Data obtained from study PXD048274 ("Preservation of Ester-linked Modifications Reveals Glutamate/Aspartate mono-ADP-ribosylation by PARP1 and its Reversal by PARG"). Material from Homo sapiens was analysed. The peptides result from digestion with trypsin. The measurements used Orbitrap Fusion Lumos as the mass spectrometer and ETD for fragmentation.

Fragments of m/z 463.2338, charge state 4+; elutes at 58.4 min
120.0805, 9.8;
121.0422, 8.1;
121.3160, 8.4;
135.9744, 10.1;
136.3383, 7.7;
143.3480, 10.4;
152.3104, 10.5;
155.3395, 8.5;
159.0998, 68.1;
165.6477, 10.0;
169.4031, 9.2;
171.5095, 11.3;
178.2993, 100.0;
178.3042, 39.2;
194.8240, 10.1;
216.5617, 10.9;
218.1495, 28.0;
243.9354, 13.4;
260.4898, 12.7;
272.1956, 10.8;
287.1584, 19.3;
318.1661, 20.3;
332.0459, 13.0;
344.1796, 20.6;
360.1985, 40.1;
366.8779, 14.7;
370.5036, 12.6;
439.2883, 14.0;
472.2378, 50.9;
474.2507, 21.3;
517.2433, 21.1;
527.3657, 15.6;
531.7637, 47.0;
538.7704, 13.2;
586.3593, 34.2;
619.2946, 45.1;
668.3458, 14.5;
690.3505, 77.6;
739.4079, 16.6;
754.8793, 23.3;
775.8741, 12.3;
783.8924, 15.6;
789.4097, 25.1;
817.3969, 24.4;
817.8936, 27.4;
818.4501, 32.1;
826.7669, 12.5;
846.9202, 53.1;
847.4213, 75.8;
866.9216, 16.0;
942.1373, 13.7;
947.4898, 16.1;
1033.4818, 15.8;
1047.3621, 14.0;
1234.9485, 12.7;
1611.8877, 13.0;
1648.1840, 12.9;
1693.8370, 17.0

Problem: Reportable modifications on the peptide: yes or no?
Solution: None to report.

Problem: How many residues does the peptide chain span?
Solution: It contains 16 residues.

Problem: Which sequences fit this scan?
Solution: TVKHFSTEDGIFQGQR (0.99)

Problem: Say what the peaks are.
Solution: 360.1985 [y3], 159.0998 [z1], 287.1584 [z2], 344.1796 [z3], 472.2378 [z4], 789.4097 [z7], 1033.4818 [z9], 517.2433 [z9^2], 817.3969 [z14^2], 866.9216 [z15^2], 218.1495 [c2], 818.4501 [c7], 947.4898 [c8], 474.2507 [c8^2], 531.7637 [c9^2], 690.3505 [c12^2], 846.9202 [c15^2], 817.8936 [z14^2 iso1], 847.4213 [c15^2 iso1]

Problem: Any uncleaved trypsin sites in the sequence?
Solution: Cleavage was missed after K3, for a total of 1.

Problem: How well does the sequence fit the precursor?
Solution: The mass error is -3.1 ppm, as the calculated m/z is 463.2352.

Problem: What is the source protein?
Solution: WD repeat-containing protein 74 (WDR74, Q6RFH5), residues 66 to 81.

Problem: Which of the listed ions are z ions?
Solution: z1, z2, z3, z4, z7, z9, z14 and z15.